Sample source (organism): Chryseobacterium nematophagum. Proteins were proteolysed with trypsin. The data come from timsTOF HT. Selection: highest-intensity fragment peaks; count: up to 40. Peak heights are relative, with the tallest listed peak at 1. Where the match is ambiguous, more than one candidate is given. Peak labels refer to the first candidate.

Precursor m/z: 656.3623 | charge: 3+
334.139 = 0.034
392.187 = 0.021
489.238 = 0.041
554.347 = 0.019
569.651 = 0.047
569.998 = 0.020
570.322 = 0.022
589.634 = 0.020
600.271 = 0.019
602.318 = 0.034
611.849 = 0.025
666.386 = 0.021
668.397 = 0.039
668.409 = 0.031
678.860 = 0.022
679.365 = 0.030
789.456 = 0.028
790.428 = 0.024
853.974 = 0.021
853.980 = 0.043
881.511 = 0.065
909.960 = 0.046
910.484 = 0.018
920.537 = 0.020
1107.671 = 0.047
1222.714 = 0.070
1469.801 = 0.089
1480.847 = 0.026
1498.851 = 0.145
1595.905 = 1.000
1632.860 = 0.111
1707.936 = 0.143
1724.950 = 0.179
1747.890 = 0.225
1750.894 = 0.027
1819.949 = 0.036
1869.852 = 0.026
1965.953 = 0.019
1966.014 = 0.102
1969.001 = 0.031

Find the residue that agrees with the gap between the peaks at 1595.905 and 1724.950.
Taking the difference yields 129.045, in agreement with glutamate (E), residue mass 129.043.

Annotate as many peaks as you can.
y(5): 666.386
y(7): 881.511
y(9): 1107.671
y(9)(2+): 554.347
y(10): 1222.714
y(10)(2+): 611.849
y(11)(2+): 668.397
y(12): 1498.851
y(13): 1595.905
y(14): 1724.950
y(12)-H2O: 1480.847
y(13)-H2O(2+): 789.456
y(14)-NH3: 1707.936
y(14)-H2O(2+): 853.974
PYLD internal: 489.238
PYLDL internal: 602.318

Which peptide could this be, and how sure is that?
1. ELEPYLDLISKDLYKK	almost certain

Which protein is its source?
DUF255 domain-containing protein (D1632_15805, A0A3M7LAG2), residues 142 to 157 (not unique: other genes encoding it, 1).

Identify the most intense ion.
The ion observed at m/z 1595.905 is y(13). It represents the last 13 residues (PYLDLISKDLYKK), charge 1+.